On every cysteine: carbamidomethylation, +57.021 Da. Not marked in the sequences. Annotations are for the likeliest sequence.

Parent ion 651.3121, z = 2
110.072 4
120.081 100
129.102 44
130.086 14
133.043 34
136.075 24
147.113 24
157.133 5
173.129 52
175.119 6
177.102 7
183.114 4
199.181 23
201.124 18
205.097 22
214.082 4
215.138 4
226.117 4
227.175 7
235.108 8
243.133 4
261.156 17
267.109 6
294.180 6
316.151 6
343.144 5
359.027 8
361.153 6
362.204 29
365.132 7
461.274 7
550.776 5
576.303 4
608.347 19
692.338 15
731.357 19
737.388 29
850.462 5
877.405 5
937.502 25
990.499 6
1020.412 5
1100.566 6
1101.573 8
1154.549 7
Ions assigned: immonium F (120.081) | y1-H2O (129.102) | y1-NH3 (130.086) | immonium C(cam) (133.043) | y1 (147.113) | internal SL-CO (173.129) | a2 (177.102) | internal SL-H2O (183.114) | internal SL (201.124) | b2 (205.097) | internal LE-CO (215.138) | internal LE (243.133) | y2 (261.156) | internal CSL-H2O (343.144) | internal CSL (361.153) | y3 (362.204) | b3 (365.132) | y4 (461.274) | y5 (608.347) | y6 (737.388) | y7 (850.462) | y8 (937.502) | y10 (1154.549)
Proposed peptides: {"FGCSLEFVTNK": "very strong"}
Elemental formula: C58H88N14O18S; Monoisotopic mass: 1300.6122 Da; Intensity explained: 73%; Bonds covered: 10 of 10; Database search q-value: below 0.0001; Residues whose order the peaks leave open: none

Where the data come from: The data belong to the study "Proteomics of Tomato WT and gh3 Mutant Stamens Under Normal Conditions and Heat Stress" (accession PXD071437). In terms of species, the sample is from Solanum lycopersicum. The sample: strain: Micro-Tom; material: stamens from 10 mm floral buds. Cleavage enzyme: trypsin. Instrument for these spectra: Q Exactive.